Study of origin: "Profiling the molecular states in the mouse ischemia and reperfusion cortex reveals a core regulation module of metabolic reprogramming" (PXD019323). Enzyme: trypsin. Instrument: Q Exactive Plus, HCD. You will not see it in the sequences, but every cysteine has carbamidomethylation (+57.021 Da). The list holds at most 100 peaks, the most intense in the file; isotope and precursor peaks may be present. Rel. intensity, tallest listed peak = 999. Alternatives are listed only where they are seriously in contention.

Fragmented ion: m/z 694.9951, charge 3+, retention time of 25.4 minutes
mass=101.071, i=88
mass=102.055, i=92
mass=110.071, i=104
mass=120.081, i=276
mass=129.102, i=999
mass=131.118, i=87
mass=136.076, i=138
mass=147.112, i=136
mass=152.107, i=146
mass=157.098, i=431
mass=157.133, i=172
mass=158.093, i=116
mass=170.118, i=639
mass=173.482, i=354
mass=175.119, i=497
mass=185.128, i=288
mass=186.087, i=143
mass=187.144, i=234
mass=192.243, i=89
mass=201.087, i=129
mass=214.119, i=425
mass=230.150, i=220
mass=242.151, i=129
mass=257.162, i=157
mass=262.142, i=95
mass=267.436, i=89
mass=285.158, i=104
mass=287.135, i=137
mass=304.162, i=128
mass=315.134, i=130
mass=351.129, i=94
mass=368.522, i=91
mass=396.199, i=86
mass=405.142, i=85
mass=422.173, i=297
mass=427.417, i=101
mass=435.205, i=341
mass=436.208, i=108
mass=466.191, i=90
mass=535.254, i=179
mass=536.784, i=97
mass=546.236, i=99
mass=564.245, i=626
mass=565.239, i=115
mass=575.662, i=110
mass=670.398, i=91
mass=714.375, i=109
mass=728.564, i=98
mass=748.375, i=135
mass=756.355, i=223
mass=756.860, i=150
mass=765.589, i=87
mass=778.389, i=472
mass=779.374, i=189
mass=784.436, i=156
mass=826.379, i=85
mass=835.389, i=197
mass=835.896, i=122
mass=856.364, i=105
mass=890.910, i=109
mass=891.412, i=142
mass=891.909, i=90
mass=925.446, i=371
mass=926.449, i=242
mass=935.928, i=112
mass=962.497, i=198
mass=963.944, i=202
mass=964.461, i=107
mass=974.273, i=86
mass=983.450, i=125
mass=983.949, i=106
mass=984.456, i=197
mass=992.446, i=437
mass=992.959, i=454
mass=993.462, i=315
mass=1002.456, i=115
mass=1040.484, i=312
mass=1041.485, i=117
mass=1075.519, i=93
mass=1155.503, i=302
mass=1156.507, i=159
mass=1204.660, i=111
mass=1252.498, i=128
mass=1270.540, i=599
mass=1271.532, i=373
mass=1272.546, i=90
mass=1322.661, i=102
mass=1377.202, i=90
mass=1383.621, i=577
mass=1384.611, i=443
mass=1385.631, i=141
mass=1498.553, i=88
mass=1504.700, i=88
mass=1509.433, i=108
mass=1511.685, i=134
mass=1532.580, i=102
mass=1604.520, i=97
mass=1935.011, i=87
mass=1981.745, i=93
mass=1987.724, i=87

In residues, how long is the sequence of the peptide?
Residues: 18.

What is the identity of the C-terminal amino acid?
R (arginine).

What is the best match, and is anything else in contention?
{"VGGAEGTKLDDDFK[+86.0368]EMER": "probable, 90%"}

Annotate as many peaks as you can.
175.12  y1+
304.16  y2+
435.21  y3+
564.25  y4+
778.39  y5+
925.45  y6+
1040.48  y7+
1155.50  y8+
1270.54  y9+
1383.62  y10+
1511.69  y11+
756.36  y11++
835.39  y13++
963.94  y16++
992.45  y17++
157.10  b2+
214.12  b3+
285.16  b4+
158.09  y1-NH3+
287.14  y2-NH3+
546.24  y4-H2O+
1252.50  y9-H2O+
826.38  y13-H2O++
890.91  y14-H2O++
891.41  y14-NH3++
983.45  y17-H2O++
129.10  a2+
257.16  a4+
186.09  int. GGA
201.09  int. AE
230.15  int. TK
102.06  imm. E
120.08  imm. F
436.21  y3+ isotope
756.86  y11++ isotope
835.90  y13++ isotope
891.91  y14-NH3++ isotope
926.45  y6+ isotope
983.95  y17-H2O++ isotope
984.46  y17-H2O++ 2nd isotope
1041.49  y7+ isotope
1156.51  y8+ isotope

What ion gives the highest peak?
Ion a2+ is the peak at m/z 129.102: the first 2 residues (VG), charge 1+, minus CO.